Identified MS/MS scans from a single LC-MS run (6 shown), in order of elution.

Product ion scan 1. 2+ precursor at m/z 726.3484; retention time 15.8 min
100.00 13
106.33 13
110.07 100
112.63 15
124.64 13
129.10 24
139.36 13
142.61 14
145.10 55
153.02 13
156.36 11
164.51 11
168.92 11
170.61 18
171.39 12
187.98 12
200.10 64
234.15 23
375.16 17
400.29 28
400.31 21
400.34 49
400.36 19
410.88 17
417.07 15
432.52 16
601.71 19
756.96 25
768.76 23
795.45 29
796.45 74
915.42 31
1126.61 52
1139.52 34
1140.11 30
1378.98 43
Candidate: AQLSHNDVDTHSK
Confidence: good
Other contenders: n/a
Precursor mass error: +1.5 ppm
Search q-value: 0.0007
Neutral mass: 1450.682 Da
Labelled peaks: 110.07 immonium H; 129.10 y1-H2O; 200.10 b2; 234.15 y2; 915.42 y8; 1139.52 y10

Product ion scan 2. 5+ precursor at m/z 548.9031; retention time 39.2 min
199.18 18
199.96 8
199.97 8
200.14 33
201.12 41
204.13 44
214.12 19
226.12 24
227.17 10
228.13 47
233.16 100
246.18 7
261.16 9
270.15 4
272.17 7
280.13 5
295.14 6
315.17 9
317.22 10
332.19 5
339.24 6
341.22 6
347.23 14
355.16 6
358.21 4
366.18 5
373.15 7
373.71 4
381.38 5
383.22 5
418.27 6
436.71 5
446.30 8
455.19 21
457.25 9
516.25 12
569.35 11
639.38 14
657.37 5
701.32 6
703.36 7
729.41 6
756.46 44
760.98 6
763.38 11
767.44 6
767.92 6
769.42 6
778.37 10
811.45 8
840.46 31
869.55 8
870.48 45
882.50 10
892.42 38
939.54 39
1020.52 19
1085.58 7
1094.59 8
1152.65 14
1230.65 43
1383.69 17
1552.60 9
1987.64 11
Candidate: ASSLNVVSNRVPSAKPIKEESETIGK
Confidence: good
Other contenders: n/a
Precursor mass error: +0.9 ppm
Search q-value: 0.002
Neutral mass: 2739.479 Da
Labelled peaks: 201.12 y4-NH3^2; 204.13 y2; 315.17 SLN internal; 317.22 y3; 339.24 KPI internal; 418.27 y4; 457.25 VSNR internal; 763.38 y7; 892.42 y8; 1020.52 y9; 1230.65 y11

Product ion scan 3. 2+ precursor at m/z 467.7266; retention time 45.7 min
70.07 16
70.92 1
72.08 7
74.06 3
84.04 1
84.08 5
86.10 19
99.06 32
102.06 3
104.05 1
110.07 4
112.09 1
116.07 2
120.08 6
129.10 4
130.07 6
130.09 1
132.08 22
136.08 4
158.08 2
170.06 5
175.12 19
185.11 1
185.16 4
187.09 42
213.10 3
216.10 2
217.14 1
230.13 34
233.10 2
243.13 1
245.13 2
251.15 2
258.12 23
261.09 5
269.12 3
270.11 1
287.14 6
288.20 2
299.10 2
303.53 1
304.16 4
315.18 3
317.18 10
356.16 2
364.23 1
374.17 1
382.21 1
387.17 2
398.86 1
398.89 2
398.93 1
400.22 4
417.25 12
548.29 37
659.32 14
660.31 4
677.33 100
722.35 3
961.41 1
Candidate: AWEMLER
Confidence: firm
Other contenders: n/a
Precursor mass error: +0.9 ppm
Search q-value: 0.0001
Neutral mass: 933.439 Da
Labelled peaks: 84.04 immonium E-H2O; 86.10 immonium L/I; 102.06 immonium E; 104.05 immonium M; 112.09 immonium R-NH3; 175.12 y1; 217.14 ML-CO internal; 230.13 a2; 233.10 EM-CO internal; 243.13 LE internal; 245.13 ML internal; 258.12 b2; 261.09 EM internal; 287.14 y2-NH3; 304.16 y2; 356.16 EML-H2O internal; 374.17 EML internal; 387.17 b3; 400.22 y3-NH3; 417.25 y3; 548.29 y4; 659.32 y5-H2O; 677.33 y5

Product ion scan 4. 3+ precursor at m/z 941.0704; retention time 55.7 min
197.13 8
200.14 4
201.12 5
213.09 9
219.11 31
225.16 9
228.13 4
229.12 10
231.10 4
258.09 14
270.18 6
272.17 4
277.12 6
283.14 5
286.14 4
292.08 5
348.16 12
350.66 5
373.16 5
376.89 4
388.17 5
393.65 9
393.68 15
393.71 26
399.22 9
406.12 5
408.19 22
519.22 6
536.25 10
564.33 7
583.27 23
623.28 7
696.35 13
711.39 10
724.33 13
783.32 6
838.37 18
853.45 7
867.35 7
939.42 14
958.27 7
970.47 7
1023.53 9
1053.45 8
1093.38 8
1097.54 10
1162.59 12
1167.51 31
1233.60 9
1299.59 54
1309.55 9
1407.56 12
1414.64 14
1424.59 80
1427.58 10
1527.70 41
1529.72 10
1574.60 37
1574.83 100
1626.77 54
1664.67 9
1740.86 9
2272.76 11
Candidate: AFEMC[Carbamidomethyl]NLSETLTPC[Carbamidomethyl]NNTNTSQC[Carbamidomethyl]TK
Confidence: good
Other contenders: n/a
Precursor mass error: +2.5 ppm
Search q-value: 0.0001
Neutral mass: 2820.189 Da
Labelled peaks: 219.11 b2; 348.16 b3; 388.17 C[Carbamidomethyl]NL internal; 406.12 MC[Carbamidomethyl]N internal; 408.19 y3; 519.22 y4-NH3; 536.25 y4; 623.28 y5; 724.33 y6; 838.37 y7; 939.42 y8; 1167.51 y10; 1407.56 y12-NH3; 1424.59 y12
Probable co-eluting peptide: IGVETPGQYHIVLDSDQEEFGGFKR (3+), giving 270.18 b3; 399.22 b4; 564.33 y5; 711.39 y6; 1097.54 y9; 1299.59 y11; 1527.70 y13; 1626.77 y14

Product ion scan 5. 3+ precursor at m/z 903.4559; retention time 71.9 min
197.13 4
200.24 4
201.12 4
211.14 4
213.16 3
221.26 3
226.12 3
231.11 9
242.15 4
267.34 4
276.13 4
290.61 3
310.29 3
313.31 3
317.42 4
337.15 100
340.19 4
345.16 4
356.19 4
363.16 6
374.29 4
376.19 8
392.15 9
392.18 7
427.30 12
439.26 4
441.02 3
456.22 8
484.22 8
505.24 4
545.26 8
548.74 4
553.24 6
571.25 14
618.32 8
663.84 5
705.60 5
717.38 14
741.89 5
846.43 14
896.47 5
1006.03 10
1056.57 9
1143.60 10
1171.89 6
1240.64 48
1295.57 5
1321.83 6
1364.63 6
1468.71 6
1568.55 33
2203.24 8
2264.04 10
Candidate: [Gln->pyro-Glu]-QPQFSQSINADRLPSPIEVIESNR
Confidence: good
Other contenders: n/a
Precursor mass error: -3.9 ppm
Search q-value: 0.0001
Neutral mass: 2707.346 Da
Labelled peaks: 201.12 SI internal; 211.14 LP internal; 213.16 VI internal; 226.12 PQ internal; 276.13 QF internal; 337.15 b3; 340.19 PIE internal; 345.16 QFS-H2O internal; 363.16 QFS internal; 376.19 y3; 439.26 PIEV internal; 456.22 a4; 484.22 b4; 505.24 y4; 553.24 b5-H2O; 571.25 b5; 618.32 y5; 717.38 y6; 846.43 y7; 896.47 y16-H2O^2; 1056.57 y9; 1143.60 y10; 1240.64 y11; 1468.71 b13

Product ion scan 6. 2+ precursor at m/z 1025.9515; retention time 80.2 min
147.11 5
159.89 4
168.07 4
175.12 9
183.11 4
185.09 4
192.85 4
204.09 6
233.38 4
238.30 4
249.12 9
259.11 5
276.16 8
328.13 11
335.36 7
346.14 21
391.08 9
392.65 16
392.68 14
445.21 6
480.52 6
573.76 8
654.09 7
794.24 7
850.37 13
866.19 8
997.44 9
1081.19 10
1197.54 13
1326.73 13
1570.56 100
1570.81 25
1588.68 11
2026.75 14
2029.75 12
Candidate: EFSVDEFSLFDNVMDEK
Confidence: good
Other contenders: n/a
Precursor mass error: +0.3 ppm
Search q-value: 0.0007
Neutral mass: 2049.888 Da
Labelled peaks: 147.11 y1; 249.12 a2; 259.11 b2-H2O; 276.16 y2; 346.14 b3-H2O; 445.21 b4-H2O; 850.37 y7; 997.44 y8; 1197.54 y10; 1588.68 y13

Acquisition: The biological material was derived from Schistosoma mansoni. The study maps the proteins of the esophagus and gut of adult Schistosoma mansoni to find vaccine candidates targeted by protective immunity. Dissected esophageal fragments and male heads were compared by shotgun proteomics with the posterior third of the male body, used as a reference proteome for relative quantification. The proteins underwent trypsin digestion.